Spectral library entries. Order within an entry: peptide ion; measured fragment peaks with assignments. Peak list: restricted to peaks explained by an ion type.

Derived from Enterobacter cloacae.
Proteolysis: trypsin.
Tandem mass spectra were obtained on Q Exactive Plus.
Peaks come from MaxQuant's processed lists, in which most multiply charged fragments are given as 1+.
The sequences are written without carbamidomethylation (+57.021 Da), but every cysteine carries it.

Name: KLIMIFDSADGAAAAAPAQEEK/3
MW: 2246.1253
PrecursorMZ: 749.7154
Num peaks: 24
159.076 3 int. SA
169.096 4 int. AP
187.070 4 int. AD
200.103 3 int. AQ
214.119 6 int. AAA
244.092 7 int. ADG
297.156 6 int. PAQ
355.271 5 b3
426.197 7 int. PAQE
463.220 19 int. IFDS
486.311 4 b4
516.235 4 y4-NH3
555.244 6 int. PAQEE
599.395 15 b5
604.294 4 y5
684.321 5 y6-NH3
701.347 100 y6
772.383 31 y7
843.422 40 y8
914.461 29 y9
985.491 12 y10
1191.606 32 b11
1262.645 20 b12
1333.678 4 b13
Confidence: 99%

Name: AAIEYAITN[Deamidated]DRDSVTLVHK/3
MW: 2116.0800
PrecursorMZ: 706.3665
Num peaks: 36
147.113 3 y1
157.134 4 int. AI-CO
185.129 3 int. AI
215.139 9 int. IT
243.134 15 int. IE
256.166 15 b3
266.161 13 y2-H2O
284.172 27 y2
314.171 3 int. AIE
346.140 3 int. EYA-H2O
357.213 4 a4
364.151 5 int. EYA
383.240 5 y3
385.208 9 b4
406.197 4 int. IEY
477.235 5 int. AIEY
548.272 4 b5
597.376 2 y5
619.305 3 b6
783.473 2 y7
857.943 4 y15-H2O++
858.438 9 y15-NH3++
1054.601 5 y9
1151.619 5 y10-H2O
1169.628 51 y10
1284.655 18 y11
1367.689 4 y12-H2O
1385.703 36 y12
1480.776 4 y13-H2O
1498.787 33 y13
1551.814 7 y14-H2O
1569.824 58 y14
1732.885 100 y15
1843.918 25 y16-H2O
1861.930 78 y16
1975.012 19 y17
Confidence: 99%